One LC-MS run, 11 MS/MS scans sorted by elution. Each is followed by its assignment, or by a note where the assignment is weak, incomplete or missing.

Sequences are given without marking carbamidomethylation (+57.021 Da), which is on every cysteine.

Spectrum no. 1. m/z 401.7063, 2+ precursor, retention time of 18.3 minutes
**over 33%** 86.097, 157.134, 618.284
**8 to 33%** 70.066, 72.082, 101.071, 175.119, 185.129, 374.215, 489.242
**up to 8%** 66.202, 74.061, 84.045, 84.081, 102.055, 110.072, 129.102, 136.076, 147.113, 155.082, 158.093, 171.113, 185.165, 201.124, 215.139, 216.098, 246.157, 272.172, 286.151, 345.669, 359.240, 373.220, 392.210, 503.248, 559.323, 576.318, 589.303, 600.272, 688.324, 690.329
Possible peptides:
- LGQACPR at M+1 (moderate)
- ALEDAQR (very low)
Fragment matches for the first candidate: 175.119 y1, 272.172 y2, 503.248 y4, 688.324 y6, 171.113 b2, 158.093 y1-NH3, 70.066 imm(P), 84.045 imm(Q-NH3), 86.097 imm(L/I), 101.071 imm(Q)

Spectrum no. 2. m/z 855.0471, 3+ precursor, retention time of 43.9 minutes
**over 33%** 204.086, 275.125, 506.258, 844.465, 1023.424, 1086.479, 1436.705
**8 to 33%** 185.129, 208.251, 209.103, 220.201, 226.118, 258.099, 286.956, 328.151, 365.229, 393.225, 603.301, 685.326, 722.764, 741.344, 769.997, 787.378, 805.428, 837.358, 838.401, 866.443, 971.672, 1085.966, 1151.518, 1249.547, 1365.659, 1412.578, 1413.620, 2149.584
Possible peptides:
- AIAHYEQSADYYKGEESN[Deamidated]SSANK (high)
Residues whose order the peaks leave open: A1-I2, Y5-E6, Q7-D10, G14-E15, E16-N18, S19-K23
Fragment matches: 506.258 y5, 837.358 y8, 1023.424 y10, 1151.518 y11, 1085.966 y19^2, 769.997 y20^3, 185.129 b2, 393.225 b4, 685.326 b6, 1086.479 b10, 1249.547 b11, 365.229 a4

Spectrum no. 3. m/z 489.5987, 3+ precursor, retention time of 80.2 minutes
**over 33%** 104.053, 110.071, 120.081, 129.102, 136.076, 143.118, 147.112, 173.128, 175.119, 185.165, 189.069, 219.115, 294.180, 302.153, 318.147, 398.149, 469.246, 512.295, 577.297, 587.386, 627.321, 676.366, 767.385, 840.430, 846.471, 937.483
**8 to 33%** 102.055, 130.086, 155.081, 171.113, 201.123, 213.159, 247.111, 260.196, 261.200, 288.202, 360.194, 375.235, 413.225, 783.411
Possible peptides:
- GLM[Oxidation]VLPGGVDVHTR (very high)
Taxon: Mus musculus
Residues whose order the peaks leave open: G1-L2, V4-L5, G8-V9, H12-T13
Fragment matches: 175.119 y1, 413.225 y3, 512.295 y4, 627.321 y5, 783.411 y7, 840.430 y8, 937.483 y9, 469.246 y9^2, 171.113 b2, 318.147 b3, 143.118 a2, 360.194 internal-LM[Oxidation]V, 104.053 imm(M), 110.071 imm(H)

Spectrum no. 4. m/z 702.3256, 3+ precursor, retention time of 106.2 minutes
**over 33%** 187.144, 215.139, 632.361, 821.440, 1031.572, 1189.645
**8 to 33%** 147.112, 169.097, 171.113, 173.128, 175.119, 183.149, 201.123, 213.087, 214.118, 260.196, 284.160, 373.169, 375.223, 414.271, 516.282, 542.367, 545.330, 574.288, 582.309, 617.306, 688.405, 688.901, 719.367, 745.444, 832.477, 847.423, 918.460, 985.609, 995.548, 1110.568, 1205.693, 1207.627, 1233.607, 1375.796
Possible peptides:
- GSVCDGSYAPDYSLSAVDLK at M+1 (very high)
Taxon: Mus musculus
Residues whose order the peaks leave open: G1-A9, A16-V17
Fragment matches: 147.112 y1, 260.196 y2, 375.223 y3, 545.330 y5, 632.361 y6, 745.444 y7, 832.477 y8, 995.548 y9, 1110.568 y10, 1207.627 y11, 373.169 internal-SAVD

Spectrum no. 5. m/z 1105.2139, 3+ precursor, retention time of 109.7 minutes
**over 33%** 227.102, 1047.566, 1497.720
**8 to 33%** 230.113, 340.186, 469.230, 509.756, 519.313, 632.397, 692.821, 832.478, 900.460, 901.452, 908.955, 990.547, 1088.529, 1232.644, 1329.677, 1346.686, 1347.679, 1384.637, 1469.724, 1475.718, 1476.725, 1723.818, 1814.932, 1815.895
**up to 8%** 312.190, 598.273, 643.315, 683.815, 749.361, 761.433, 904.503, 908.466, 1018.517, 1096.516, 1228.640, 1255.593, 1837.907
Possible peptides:
- TGAAGDSLARPEEELPEIEN[Deamidated]GQGSAAEISTIAK at M+1 (moderate)
- TGAAGDSLARPEEELPEIENGQGSAAEISTIAK at M+2 (very low)
Taxon: Mus musculus
Fragment matches for the first candidate: 519.313 y5, 632.397 y6, 761.433 y7, 832.478 y8, 990.547 y10, 1047.566 y11, 1232.644 y13, 1347.679 y14, 1476.725 y15, 1815.895 y18, 230.113 b3, 900.460 b10, 1255.593 b13, 1384.637 b14, 692.821 b14^2, 1497.720 b15, 749.361 b15^2, 1723.818 b17, 1329.677 y14-H2O, 1469.724 y28-NH3^2, 683.815 b14-H2O^2, 227.102 internal-PE, 340.186 internal-ELP, 469.230 internal-EELP, 598.273 internal-PEEEL

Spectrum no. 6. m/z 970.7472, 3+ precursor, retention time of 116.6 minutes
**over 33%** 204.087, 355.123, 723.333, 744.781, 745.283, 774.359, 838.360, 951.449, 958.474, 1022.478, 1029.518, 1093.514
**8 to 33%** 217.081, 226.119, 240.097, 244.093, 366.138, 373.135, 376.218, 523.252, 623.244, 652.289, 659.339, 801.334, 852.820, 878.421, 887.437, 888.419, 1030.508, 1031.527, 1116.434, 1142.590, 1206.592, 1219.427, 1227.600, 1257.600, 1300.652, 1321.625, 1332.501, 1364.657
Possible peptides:
- SEPSS[Phospho]PDHGSSAIEQDLAALDAEM[Oxidation]TQK (low)
- SEPS[Phospho]SPDHGSSAIEQDLAALDAEM[Oxidation]TQK (very low)
- SEPSSPDHGS[Phospho]SAIEQDLAALDAEM[Oxidation]TQK (very low)
- SEPSSPDHGSS[Phospho]AIEQDLAALDAEM[Oxidation]TQK (very low)
Fragment matches for the first candidate: 376.218 y3, 523.252 y4, 652.289 y5, 723.333 y6, 838.360 y7, 951.449 y8, 1022.478 y9, 1093.514 y10, 1206.592 y11, 1321.625 y12, 217.081 b2, 1219.427 b12, 1332.501 b13, 852.820 b16^2, 774.359 y7-CH4SO, 958.474 y9-CH4SO, 1029.518 y10-CH4SO, 244.093 internal-QD, 355.123 internal-EQD-H2O, 373.135 internal-EQD

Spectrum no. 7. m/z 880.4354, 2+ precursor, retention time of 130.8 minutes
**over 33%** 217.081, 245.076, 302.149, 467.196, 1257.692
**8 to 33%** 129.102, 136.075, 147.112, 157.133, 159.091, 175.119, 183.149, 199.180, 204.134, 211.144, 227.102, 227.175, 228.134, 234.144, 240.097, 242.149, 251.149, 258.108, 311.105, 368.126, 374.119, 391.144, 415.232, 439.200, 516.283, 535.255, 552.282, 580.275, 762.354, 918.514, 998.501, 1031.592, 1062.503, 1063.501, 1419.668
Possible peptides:
- DEEQPELSTVEELIK at M+1 (high)
Residues whose order the peaks leave open: D1-E2, P5-E6, S8-I14
Fragment matches: 147.112 y1, 918.514 y8, 1031.592 y9, 1257.692 y11, 245.076 b2, 374.119 b3, 129.102 y1-H2O, 217.081 a2

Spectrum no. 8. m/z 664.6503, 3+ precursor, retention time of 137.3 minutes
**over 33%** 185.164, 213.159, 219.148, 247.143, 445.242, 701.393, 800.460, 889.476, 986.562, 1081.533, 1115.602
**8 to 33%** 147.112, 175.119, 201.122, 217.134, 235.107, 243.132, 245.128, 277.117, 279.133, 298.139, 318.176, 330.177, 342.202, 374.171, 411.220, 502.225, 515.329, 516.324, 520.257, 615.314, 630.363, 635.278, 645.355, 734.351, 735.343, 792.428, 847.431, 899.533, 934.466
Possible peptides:
- YNESFSFEVPFEQIQK (high)
Taxon: Mus musculus
Residues whose order the peaks leave open: Y1-V9, E12-Q15
Fragment matches: 147.112 y1, 645.355 y5, 792.428 y6, 889.476 y7, 445.242 y7^2

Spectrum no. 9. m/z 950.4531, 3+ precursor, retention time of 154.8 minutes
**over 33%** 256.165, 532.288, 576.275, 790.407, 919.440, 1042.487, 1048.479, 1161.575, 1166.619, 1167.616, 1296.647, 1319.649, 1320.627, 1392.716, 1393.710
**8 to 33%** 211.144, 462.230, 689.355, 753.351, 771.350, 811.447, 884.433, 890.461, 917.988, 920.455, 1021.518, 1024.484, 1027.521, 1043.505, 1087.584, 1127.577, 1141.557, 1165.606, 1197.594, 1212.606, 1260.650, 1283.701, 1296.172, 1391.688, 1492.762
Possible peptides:
- EHGYLGNLSAVASTEGTIEETLNEASR at M+1 (low)
Fragment matches: 462.230 y4, 576.275 y5, 689.355 y6, 790.407 y7, 919.440 y8, 1048.479 y9, 1161.575 y10, 1319.649 y12, 771.350 b7, 884.433 b8, 1042.487 b10, 1141.557 b11, 1212.606 b12, 1024.484 b10-H2O

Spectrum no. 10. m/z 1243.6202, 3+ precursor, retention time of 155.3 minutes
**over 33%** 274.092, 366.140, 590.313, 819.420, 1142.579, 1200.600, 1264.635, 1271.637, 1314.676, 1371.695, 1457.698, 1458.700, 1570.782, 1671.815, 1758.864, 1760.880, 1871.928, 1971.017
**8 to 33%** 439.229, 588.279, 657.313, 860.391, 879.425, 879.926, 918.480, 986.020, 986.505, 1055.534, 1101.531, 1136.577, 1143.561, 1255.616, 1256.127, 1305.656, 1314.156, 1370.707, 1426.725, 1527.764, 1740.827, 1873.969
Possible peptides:
- LQSQMSGQQLVEQSNVVLSTLWESHVTQSQVEK at M+1 (high)
Taxon: Mus musculus
Residues whose order the peaks leave open: L1-M5, S6-Q8, E12-Q13, S14-V16, L21-W22, T27-Q28, S29-K33
Fragment matches: 590.313 y5, 819.420 y7, 918.480 y8, 1055.534 y9, 1142.579 y10, 1271.637 y11, 1570.782 y13, 1671.815 y14, 1758.864 y15, 879.926 y15^2, 1871.928 y16, 1971.017 y17, 986.020 y17^2, 1264.635 y22^2, 1314.156 y23^2, 1370.707 y24^2, 588.279 b5, 860.391 b8, 1101.531 b10, 1200.600 b11, 1457.698 b13, 1255.616 y22-H2O^2, 1256.127 y22-NH3^2, 1305.656 y23-NH3^2, 439.229 b4-H2O, 657.313 b6-H2O, 1740.827 b16-NH3, 1458.700 b13 M+1

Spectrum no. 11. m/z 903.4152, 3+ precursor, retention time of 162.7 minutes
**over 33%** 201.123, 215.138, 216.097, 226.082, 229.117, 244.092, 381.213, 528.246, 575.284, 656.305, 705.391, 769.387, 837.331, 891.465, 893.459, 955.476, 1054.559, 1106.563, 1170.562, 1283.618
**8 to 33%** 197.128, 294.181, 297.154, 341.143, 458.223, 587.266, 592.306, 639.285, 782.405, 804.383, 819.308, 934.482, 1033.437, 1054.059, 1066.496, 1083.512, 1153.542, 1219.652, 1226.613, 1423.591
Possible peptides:
- IDSDSDGFLTENELSQWIQM[Oxidation]SFK at M+2 (very high)
Taxon: Mus musculus
Residues whose order the peaks leave open: I1-D2, S3-F8, L9-E13, F22-K23
Fragment matches: 294.181 y2, 381.213 y3, 528.246 y4, 656.305 y5, 769.387 y6, 955.476 y7, 1083.512 y8, 1170.562 y9, 229.117 b2, 837.331 b8, 1423.591 b13, 592.306 y5-CH4SO, 639.285 y5-NH3, 705.391 y6-CH4SO, 891.465 y7-CH4SO, 1066.496 y8-NH3, 1106.563 y9-CH4SO, 1153.542 y9-NH3, 1219.652 y10-CH4SO, 819.308 b8-H2O, 1033.437 b10-H2O, 201.123 a2, 197.128 internal-LT-H2O, 215.138 internal-LT, 216.097 internal-SQ, 226.082 internal-EN-H2O, 244.092 internal-EN, 458.223 internal-LTEN

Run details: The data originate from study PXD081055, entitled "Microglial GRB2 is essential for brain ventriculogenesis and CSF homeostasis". Sample source (organism): Mus musculus. Experimental condition: material: whole brain; genotype: wild type (Grb2 fl/fl control). Digestion was done with trypsin. For these measurements the instrument was Q Exactive Plus and fragmentation was done by HCD.